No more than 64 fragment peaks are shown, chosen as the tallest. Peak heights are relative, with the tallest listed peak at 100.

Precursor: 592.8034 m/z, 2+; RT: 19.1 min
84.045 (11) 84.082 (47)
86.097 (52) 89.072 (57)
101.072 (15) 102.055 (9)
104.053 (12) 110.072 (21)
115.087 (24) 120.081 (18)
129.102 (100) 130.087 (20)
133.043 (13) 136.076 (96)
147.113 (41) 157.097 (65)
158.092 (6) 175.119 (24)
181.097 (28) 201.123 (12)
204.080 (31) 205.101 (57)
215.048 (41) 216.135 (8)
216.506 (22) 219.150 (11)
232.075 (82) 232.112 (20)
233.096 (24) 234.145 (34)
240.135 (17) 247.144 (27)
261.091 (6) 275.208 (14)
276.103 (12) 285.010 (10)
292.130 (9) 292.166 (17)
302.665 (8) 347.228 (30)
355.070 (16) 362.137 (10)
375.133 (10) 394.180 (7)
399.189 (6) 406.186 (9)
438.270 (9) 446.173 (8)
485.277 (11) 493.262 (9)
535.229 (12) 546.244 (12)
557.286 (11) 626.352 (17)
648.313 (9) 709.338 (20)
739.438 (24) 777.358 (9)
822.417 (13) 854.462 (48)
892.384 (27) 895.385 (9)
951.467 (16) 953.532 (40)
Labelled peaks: 147.113 [y1 +K]; 275.208 [y2 +K]; 438.270 [y3 +Y]; 626.352 [y5 +ST]; 739.438 [y6 +L]; 854.462 [y7 +D]; 953.532 [y8 +V]; 557.286 [y9^2+ +C[Carbamidomethyl]]; 232.075 [b2 +AC[Carbamidomethyl]]; 446.173 [b4 +VD]; 129.102 [y1-H2O]; 130.087 [y1-NH3]; 892.384 [b8-H2O]; 204.080 [a2]; 375.133 [int C[Carbamidomethyl]VD]; 84.082 [imm. K-NH3]; 86.097 [imm. L/I]; 133.043 [imm. C(cam)]; 136.076 [imm. Y]
Plausible peptides:
- AC[Carbamidomethyl]VDLSTYKK (prob. 0.99)
PTMs: carbamidomethylation on C2; Monoisotopic mass: 1183.5907 Da; Bond coverage: 8 of 9; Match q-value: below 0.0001; Source protein: Sulfhydryl oxidase (EmuJ_001126400, A0A068YNC3); Residues: 30-39; Order not shown by the fragments: S6-T7

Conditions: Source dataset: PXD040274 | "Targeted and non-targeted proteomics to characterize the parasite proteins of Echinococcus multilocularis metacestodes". Source species: Echinococcus multilocularis. Experimental condition: material: metacestode vesicle tissue; method: nanoLC C18, Q Exactive, data-dependent label-free. Enzyme used for proteolysis: trypsin. Ion dissociation was performed by HCD.